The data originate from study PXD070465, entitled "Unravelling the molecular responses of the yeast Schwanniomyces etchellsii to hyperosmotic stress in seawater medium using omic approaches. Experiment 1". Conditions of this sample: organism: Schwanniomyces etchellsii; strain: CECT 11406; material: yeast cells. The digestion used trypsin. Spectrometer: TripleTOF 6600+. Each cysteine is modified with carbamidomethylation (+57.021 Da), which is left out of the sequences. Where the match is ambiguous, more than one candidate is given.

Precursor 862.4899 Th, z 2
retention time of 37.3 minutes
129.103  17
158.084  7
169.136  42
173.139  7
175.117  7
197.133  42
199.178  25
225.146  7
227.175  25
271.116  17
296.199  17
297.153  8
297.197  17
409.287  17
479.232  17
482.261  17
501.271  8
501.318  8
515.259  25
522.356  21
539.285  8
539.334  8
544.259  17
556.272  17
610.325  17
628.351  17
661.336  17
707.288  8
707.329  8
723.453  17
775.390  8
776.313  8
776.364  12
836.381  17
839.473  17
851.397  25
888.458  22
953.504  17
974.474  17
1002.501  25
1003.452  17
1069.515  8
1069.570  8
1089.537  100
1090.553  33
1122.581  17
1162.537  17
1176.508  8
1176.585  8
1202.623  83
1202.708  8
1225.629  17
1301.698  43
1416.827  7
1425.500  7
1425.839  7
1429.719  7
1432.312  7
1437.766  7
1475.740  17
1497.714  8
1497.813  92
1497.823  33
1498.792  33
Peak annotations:
175.12	y1+
888.46	y7+
1002.50	y8+
1089.54	y9+
1202.62	y10+
1301.70	y11+
1497.81	y13+
227.18	b2+
522.36	b5+
199.18	a2+
296.20	int PVV
First choice: LIPVVISNLDDIAWR
Confidence: secure, 99%
Lower-ranked matches: none in contention
Elemental formula: C80H130N20O22 | Monoisotopic mass: 1722.9669 Da | Precursor mass error: -0.9 ppm | Matched intensity: 37% | Bond coverage: 7 of 14 | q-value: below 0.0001 | Precursor neutral mass: 1722.965 Da